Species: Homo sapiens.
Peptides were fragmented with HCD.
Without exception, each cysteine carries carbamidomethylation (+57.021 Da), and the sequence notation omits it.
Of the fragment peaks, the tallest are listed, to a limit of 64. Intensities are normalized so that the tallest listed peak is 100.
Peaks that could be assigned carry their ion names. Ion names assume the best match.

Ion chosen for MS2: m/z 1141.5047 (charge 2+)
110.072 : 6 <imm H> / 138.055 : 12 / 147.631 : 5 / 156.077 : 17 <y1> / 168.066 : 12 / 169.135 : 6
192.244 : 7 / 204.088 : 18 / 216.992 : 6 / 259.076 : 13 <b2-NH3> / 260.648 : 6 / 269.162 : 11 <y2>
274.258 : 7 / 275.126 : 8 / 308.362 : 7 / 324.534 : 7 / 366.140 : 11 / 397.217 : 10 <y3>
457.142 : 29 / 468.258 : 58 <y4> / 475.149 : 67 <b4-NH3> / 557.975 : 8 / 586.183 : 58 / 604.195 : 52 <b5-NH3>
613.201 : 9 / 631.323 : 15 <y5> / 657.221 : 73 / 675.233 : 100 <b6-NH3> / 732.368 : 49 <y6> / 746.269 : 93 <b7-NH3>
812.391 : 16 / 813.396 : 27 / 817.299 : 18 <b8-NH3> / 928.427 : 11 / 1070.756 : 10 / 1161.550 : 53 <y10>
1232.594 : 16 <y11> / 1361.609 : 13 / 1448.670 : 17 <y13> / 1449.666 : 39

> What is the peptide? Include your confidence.
QM[+15.9949]DTEAAASEASQDVTYAQLH
Certainty: 99%

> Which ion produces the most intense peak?
m/z 675.233 = b6-NH3; the first 6 residues (QMDTEA), charge 1+ after loss of ammonia.

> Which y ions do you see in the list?
y1, y2, y3, y4, y5, y6, y10, y11 and y13.